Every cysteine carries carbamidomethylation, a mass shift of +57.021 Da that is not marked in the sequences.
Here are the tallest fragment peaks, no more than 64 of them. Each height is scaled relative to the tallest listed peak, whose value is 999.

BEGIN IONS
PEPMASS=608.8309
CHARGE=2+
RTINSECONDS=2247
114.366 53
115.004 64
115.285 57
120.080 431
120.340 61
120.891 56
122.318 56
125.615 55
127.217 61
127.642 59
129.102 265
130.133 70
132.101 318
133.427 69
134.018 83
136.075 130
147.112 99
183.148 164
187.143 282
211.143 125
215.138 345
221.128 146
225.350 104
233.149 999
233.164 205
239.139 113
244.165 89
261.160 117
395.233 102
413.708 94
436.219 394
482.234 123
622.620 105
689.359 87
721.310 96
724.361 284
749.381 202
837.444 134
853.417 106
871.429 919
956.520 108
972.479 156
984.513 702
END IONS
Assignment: KSHEELFITI [99%]
Mods: none; Theoretical neutral mass: 1215.6499 Da; Error: -2.2 ppm; Protein's organism: Flavobacterium johnsoniae; Residues whose order the peaks leave open: K1-E4, E5-L6
Peak labels: y1+ (132.101) | y2+ (233.149) | b4+ (482.234) | b6+ (724.361) | b7+ (871.429) | b7++ (436.219) | b8+ (984.513) | y2-H2O+ (215.138) | b7-H2O+ (853.417) | a8+ (956.520) | internal LF-CO (233.164) | internal LF (261.160) | imm F (120.080)

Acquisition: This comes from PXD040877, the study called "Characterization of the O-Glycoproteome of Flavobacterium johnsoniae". Biological source: Flavobacterium johnsoniae UW101. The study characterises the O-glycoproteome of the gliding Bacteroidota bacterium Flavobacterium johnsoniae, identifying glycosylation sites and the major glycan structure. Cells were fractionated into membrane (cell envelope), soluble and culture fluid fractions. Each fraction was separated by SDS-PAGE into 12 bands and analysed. The proteins had been digested by trypsin. For these measurements the instrument was Orbitrap Fusion Lumos.